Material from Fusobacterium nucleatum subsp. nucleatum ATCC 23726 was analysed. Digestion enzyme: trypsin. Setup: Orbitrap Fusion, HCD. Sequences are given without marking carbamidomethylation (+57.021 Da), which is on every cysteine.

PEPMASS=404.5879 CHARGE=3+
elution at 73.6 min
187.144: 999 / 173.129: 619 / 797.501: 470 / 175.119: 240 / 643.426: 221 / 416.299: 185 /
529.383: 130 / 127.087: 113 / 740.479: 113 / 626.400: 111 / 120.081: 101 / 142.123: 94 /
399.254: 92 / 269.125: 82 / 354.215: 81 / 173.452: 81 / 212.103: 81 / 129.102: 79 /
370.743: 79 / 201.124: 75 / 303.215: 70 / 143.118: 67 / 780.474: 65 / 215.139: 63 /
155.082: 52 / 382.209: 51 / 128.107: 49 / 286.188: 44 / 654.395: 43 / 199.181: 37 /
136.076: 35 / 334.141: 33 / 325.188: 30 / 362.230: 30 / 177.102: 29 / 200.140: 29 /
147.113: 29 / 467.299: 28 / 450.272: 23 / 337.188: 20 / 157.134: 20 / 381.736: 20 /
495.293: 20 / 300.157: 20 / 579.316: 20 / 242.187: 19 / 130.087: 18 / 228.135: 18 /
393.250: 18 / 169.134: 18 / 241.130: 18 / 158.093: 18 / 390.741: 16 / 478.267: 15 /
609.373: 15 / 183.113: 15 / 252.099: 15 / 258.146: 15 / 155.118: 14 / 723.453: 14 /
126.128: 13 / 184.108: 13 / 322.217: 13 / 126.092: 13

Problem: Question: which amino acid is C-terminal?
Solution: Arginine, i.e. R.

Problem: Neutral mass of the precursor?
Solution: With 1.00728 as the proton mass, (m/z − 1.00728) × 3 = 1210.742 Da.

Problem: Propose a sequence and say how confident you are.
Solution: TISIGPNILKR (very strong, 99%)

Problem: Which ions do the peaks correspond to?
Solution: internal-GP-CO 127.087 | internal-GP 155.082 | y1-NH3 158.093 | internal-IS-CO 173.129 | y1 175.119 | internal-IS-H2O 183.113 | internal-PN-CO 184.108 | a2 187.144 | y3-NH3 2+ 200.140 | internal-IS 201.124 | internal-PN 212.103 | b2 215.139 | internal-NI 228.135 | internal-LK 242.187 | internal-SIG 258.146 | internal-GPN 269.125 | y2-NH3 286.188 | y2 303.215 | y5 2+ 322.217 | internal-PNI 325.188 | y6-NH3 2+ 362.230 | y6 2+ 370.743 | internal-IGPN 382.209 | y7-NH3 2+ 390.741 | y7 2+ 399.254 | y3 416.299 | y4 529.383 | y5-NH3 626.400 | y5 643.426 | y6-NH3 723.453 | y6 740.479 | y7-NH3 780.474 | y7 797.501